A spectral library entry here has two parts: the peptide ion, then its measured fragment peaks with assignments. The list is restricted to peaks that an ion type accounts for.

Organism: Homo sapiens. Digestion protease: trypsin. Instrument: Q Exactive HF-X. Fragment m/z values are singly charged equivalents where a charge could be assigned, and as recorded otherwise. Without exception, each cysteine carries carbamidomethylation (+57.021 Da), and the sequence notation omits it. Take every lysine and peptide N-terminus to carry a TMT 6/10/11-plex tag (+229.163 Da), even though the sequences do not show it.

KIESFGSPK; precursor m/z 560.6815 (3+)
102.05	4	immonium E
120.08	7	immonium F
230.17	92	cleaved tag
272.17	100	y3-NH3++
376.28	30	y1
415.28	5	b3++
473.33	22	y2
587.43	6	b1
617.38	7	y4
672.52	3	a2
801.56	7	a3
888.59	4	a4
916.59	8	b4
1179.72	6	a7
1207.71	5	b7
1680.04	56	parent
Confidence: very high

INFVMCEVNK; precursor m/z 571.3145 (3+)
102.05	9	immonium E
104.05	23	immonium M
120.08	54	immonium F
133.04	20	immonium C(cam)
230.17	100	cleaved tag
315.26	14	a1
343.25	29	b1
376.28	44	y1
457.30	43	b2
473.29	8	y2-NH3
490.32	73	y2
576.37	30	a3
589.39	29	y3
604.37	85	b3
675.44	12	a4
700.42	6	y4-H2O
703.43	60	b4
718.43	13	y4
834.47	22	b5
878.46	8	y5
966.51	3	a6
994.50	5	b6
1009.50	4	y6
1095.55	2	a7
1123.55	6	b7
Confidence: very high